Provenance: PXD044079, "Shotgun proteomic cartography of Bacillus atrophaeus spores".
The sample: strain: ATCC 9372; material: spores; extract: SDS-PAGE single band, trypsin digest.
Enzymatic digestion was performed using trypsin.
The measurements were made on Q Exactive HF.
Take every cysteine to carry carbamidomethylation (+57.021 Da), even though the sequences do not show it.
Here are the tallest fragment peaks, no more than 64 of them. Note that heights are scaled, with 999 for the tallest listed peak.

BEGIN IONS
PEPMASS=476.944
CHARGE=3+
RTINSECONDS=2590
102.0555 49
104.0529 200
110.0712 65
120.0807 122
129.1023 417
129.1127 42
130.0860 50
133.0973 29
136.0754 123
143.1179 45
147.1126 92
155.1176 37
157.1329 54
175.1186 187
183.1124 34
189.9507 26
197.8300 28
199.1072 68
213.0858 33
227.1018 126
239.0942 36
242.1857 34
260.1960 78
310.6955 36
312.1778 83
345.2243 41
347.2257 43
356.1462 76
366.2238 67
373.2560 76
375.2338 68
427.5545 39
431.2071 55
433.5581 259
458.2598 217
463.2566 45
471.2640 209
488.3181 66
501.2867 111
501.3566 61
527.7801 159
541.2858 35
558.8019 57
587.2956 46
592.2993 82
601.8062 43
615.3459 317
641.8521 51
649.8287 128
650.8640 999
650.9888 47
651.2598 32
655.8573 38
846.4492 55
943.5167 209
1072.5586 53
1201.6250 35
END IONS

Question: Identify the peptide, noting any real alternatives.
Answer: KALDREEVILSR (prob. 99%)

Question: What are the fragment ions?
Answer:
102.0555 immonium E
129.1127 immonium R
175.1186 y(1)
183.1124 b(2)-NH3
375.2338 y(3)
488.3181 y(4)
501.2867 y(8)++
558.8019 y(9)++
615.3459 y(10)++
641.8521 y(11)-H2O++
650.8640 y(11)++

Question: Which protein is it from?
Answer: tRNA uridine 5-carboxymethylaminomethyl modification enzyme MnmG (mnmG, A0ABM5M390), residues 394 to 405.